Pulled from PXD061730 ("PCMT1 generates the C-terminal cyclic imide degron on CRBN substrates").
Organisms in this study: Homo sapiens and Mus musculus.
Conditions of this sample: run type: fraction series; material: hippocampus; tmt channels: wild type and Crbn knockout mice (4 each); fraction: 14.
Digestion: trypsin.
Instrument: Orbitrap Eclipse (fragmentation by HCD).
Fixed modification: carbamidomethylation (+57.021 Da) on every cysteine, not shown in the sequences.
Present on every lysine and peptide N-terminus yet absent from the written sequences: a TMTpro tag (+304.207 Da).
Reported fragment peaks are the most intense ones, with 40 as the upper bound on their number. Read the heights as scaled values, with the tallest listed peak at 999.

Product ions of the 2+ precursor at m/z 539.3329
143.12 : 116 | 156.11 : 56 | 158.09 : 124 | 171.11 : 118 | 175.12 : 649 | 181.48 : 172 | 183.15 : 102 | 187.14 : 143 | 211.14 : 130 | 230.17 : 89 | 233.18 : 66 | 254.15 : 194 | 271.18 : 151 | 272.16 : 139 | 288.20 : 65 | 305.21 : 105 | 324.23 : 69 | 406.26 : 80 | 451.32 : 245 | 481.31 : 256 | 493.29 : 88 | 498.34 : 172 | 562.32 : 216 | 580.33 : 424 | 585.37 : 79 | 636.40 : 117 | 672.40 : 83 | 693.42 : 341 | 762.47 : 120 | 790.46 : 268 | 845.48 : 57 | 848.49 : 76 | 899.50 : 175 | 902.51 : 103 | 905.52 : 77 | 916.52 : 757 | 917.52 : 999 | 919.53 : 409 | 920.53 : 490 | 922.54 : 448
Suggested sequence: TSSPLLR
P(correct): 0.99
Formula: C41[13C]7H85N11[15N]2O14
Theoretical neutral mass: 1076.6514 Da
Intensity explained: 34%
Bond coverage: 5 of 6
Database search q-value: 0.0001
Taxon: Mus musculus
Precursor neutral mass: 1076.651 Da
Fragment ions:
- y1-NH3+, 158.09
- y1+, 175.12
- y2-NH3+, 271.18
- y2+, 288.20
- tag ion, 305.21
- internal PLL, 324.23
- b1+, 406.26
- y4-NH3+, 481.31
- b2+, 493.29
- y4+, 498.34
- b3-H2O+, 562.32
- b3+, 580.33
- y5+, 585.37
- y6+, 672.40
- a5+, 762.47
- b5+, 790.46